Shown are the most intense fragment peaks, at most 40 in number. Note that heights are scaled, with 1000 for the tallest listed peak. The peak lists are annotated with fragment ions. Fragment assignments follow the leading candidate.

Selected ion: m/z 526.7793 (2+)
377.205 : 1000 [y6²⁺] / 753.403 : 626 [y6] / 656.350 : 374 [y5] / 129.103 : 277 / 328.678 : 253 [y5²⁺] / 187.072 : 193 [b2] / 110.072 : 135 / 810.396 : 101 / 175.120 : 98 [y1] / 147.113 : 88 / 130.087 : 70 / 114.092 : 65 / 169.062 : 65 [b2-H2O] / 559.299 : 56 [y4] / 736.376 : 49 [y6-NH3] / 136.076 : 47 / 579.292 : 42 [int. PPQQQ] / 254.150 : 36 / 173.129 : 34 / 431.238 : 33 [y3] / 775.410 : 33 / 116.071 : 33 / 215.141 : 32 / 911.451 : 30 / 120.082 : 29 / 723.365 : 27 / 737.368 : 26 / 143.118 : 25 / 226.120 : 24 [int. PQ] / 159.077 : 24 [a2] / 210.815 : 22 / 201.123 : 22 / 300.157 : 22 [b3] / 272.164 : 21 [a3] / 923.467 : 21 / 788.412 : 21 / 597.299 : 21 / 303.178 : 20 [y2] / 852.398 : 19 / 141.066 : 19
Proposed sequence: EGIPPQQQR
Estimated confidence: high, 99%
Formula: C44H73N15O15 | Share of listed intensity explained: 70% | Bonds covered: 7 of 8 | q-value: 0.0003 | Protein: Ubiquitin-like protein NEDD8 (NEDD8, Q15843) | Protein's organism: Homo sapiens | Neutral mass: 1051.544 Da

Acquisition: Sample: Homo sapiens. The digesting enzyme was trypsin. Recorded with HCD fragmentation (instrument: Orbitrap Fusion Lumos).